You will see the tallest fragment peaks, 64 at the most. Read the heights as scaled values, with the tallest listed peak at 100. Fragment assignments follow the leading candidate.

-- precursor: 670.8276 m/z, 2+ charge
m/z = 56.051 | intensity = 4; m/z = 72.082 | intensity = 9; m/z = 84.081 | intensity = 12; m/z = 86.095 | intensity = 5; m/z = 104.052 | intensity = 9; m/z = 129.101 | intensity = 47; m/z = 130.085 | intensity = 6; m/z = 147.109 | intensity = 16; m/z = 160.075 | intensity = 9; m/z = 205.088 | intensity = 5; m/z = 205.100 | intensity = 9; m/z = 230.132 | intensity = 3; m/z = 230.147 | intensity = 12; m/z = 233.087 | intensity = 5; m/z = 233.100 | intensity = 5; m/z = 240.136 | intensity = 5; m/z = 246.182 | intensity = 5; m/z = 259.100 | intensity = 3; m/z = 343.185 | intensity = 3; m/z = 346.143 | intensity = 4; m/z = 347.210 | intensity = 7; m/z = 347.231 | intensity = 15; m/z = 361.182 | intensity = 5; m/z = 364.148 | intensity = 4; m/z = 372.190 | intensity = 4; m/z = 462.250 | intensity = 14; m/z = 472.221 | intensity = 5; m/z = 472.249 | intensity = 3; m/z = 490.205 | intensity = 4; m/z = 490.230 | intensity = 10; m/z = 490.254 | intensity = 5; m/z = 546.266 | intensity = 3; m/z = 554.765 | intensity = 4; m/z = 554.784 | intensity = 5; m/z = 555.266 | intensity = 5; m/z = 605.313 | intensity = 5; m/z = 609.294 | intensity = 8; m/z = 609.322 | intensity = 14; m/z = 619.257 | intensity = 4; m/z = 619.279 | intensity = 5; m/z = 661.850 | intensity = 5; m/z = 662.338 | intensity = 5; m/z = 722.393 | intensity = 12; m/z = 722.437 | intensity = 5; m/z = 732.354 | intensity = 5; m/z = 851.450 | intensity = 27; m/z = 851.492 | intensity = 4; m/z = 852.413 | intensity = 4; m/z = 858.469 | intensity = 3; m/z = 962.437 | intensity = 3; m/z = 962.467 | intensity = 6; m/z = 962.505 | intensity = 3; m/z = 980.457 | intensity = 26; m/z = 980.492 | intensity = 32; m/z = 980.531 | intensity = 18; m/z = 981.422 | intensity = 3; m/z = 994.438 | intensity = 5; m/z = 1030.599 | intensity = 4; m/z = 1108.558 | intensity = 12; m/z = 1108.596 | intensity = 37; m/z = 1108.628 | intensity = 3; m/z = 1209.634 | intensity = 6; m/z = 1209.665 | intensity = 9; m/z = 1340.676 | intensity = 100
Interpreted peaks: [(147.109, "y1"), (246.182, "y2"), (347.231, "y3"), (462.250, "y4"), (609.322, "y5"), (722.393, "y6"), (851.450, "y7"), (980.492, "y8"), (1108.596, "y9"), (554.784, "y9²⁺"), (1209.634, "y10"), (605.313, "y10²⁺"), (233.100, "b2"), (361.182, "b3"), (490.230, "b4"), (619.279, "b5"), (732.354, "b6"), (994.438, "b8"), (129.101, "y1-H2O"), (130.085, "y1-NH3"), (962.467, "y8-H2O"), (546.266, "y9-NH3²⁺"), (343.185, "b3-H2O"), (472.221, "b4-H2O"), (205.100, "a2"), (661.850, "parent-H2O²⁺"), (662.338, "parent-NH3²⁺"), (1340.676, "parent"), (230.147, "int(TK)"), (346.143, "int(FDT-H2O)"), (364.148, "int(FDT)"), (72.082, "immonium V"), (84.081, "immonium K-NH3"), (86.095, "immonium L/I"), (104.052, "immonium M")]
ID: MTKEEIFDTVK
Est. probability: 99%
Mods: none; Elemental formula: C59H97N13O20S; Backbone bonds with an ion: 10 of 10; Precursor neutral mass: 1339.641 Da; Residues the ladder does not order: none

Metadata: Conditions of this sample: organism: Lactobacillus reuteri; strain: ATCC 23272; material: cell pellet; time: 60 h growth; medium: MRS broth, anaerobic. The digest was prepared with trypsin. Data were collected on TripleTOF 5600.